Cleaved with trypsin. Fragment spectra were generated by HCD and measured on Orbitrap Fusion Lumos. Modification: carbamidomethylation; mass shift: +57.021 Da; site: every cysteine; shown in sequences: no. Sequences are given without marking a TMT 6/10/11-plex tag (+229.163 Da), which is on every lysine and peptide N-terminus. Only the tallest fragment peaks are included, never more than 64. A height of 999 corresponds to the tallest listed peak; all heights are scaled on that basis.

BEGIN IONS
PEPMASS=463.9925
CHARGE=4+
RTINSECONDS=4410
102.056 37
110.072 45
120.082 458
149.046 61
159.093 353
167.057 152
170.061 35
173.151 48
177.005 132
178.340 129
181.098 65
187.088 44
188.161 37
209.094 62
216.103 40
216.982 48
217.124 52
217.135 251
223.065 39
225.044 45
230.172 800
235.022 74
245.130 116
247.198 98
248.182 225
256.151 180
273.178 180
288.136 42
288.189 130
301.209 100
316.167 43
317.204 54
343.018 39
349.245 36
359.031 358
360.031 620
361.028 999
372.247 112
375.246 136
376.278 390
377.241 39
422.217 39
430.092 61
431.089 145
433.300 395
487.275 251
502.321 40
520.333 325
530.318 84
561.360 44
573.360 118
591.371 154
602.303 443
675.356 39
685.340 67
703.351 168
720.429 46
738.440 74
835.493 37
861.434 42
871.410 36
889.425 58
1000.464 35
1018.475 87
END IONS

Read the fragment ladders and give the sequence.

Neutral precursor mass: 1851.941 Da, from m/z 463.9925 at charge 4+.

y series, C-terminal end first, starting from the mass of water plus a proton (19.018):
y1 376.278: +357.260 = K(+229.16)
y2 433.300: +57.022 = G
y3 520.333: +87.033 = S
y4 591.371: +71.038 = A
y5 738.440: +147.069 = F
y6 835.493: +97.053 = P
Interval from the last y ion to the full peptide (MH+): 1017.46 = residues left unassigned

Starting from a proton (1.007), the b series reads from the N-terminus:
b1 301.209: +300.202 = A with the terminal +229.16
b2 372.247: +71.038 = A
b3 487.275: +115.028 = D
b4 602.303: +115.028 = D
b5 703.351: +101.048 = T
b6 889.425: +186.074 = W
b7 1018.475: +129.050 = E

It matches AADDTWEPFASGK, which is 1851.941 Da by calculation.

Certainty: 99%
Peaks accounted for: 376.278 -> y1; 433.300 -> y2; 520.333 -> y3; 591.371 -> y4; 738.440 -> y5; 835.493 -> y6; 301.209 -> b1; 372.247 -> b2; 487.275 -> b3; 602.303 -> b4; 703.351 -> b5; 889.425 -> b6; 1018.475 -> b7; 502.321 -> y3-H2O; 573.360 -> y4-H2O; 720.429 -> y5-H2O; 685.340 -> b5-H2O; 1000.464 -> b7-H2O; 675.356 -> a5; 861.434 -> a6; 316.167 -> internal PFA; 102.056 -> imm. E; 120.082 -> imm. F; 159.093 -> imm. W; 230.172 -> whole tag